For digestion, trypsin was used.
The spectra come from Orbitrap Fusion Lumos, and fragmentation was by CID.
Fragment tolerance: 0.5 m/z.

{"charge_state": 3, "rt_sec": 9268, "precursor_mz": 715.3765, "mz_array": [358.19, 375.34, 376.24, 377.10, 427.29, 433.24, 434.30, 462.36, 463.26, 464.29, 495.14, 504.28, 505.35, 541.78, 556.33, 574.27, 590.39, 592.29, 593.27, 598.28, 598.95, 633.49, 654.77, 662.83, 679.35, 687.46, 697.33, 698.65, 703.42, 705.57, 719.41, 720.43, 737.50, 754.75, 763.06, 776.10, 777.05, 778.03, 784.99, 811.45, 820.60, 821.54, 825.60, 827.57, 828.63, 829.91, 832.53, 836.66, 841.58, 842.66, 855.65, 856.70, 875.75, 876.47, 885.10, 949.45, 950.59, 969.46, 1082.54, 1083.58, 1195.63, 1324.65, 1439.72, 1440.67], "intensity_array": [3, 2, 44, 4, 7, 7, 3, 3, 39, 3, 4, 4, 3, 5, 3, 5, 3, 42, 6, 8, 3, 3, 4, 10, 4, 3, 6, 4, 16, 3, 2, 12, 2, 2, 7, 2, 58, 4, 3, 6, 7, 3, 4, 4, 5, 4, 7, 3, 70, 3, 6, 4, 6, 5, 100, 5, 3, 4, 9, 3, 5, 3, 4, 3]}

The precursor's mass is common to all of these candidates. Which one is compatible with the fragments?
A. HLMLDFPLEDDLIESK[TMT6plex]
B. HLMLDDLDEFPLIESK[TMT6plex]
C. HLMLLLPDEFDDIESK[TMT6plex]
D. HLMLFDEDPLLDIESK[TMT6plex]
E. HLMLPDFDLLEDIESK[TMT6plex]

Answer: E

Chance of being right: 0.99
Fragment matches: y1-H2O 358.19, y1 376.24, y1 13C 377.10, y2 463.26, y2 13C 464.29, b4 495.14, b9^2 541.78, y3 or b5 592.29, b10^2 598.28, b11^2 662.83, a6 679.35, y4-H2O 687.46, y10^2 719.41, b12^2 720.43, y11^2 or b13^2 777.05, y12^2 825.60, b14^2 841.58, b15^2 885.10, y6 949.45, y6 13C 950.59, b8 969.46, b9 1082.54, b9 13C 1083.58, b10 1195.63, b11 1324.65, b12 1439.72, b12 13C 1440.67